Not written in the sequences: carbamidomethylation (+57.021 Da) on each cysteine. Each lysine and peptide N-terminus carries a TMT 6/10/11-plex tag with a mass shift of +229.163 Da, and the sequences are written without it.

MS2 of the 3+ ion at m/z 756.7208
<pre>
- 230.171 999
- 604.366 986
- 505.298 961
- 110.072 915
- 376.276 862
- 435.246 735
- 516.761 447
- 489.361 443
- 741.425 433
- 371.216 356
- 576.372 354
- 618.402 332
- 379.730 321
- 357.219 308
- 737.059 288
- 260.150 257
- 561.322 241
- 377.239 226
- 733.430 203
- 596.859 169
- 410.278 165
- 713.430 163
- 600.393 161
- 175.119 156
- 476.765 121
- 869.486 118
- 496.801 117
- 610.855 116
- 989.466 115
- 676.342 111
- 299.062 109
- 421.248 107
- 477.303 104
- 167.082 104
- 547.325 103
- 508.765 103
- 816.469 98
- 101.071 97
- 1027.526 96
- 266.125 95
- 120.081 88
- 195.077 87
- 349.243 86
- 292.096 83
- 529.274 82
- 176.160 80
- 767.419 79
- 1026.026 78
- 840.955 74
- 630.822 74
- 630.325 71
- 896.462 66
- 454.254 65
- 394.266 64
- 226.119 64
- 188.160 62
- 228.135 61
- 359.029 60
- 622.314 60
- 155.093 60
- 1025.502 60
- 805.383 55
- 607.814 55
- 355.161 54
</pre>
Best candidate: FQVHQM(+15.99)LNEM(+31.99)DELK
Probability: 90%
Elemental formula: C92[13C]8H160N22[15N]2O31S2 | Calculated mass: 2267.1332 Da | Precursor mass error: +3.3 ppm | Intensity explained: 65% | Backbone bonds with an ion: 12 of 13 | Species: Mus musculus | Neutral mass: 2267.141 Da | Order not fixed by the main ion series: L7-N8
Assigned peaks: 376.276 is y1, 489.361 is y2, 618.402 is y3, 733.430 is y4, 896.462 is y5, 1025.502 is y6, 377.239 is b1, 505.298 is b2, 604.366 is b3, 741.425 is b4, 371.216 is b4++, 869.486 is b5, 435.246 is b5++, 508.765 is b6++, 600.393 is y3-H2O, 349.243 is a1, 477.303 is a2, 576.372 is a3, 713.430 is a4, 228.135 is internal QV, 266.125 is internal HQ, 101.071 is imm Q, 110.072 is imm H, 120.081 is imm F, 230.171 is intact tag

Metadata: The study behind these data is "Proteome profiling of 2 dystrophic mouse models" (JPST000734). Material from Mus musculus was analysed. Sample details: strain: C57BL/6 background; material: tibialis anterior muscle; health: mixed: healthy and Duchenne muscular dystrophy models; time: 16 weeks of age; multiplexed genotypes: wild type, mdx, mdx52 (3 mice each); fraction: IEF fraction 72. Proteins were digested with trypsin. Instrument = Q Exactive; fragmentation = HCD.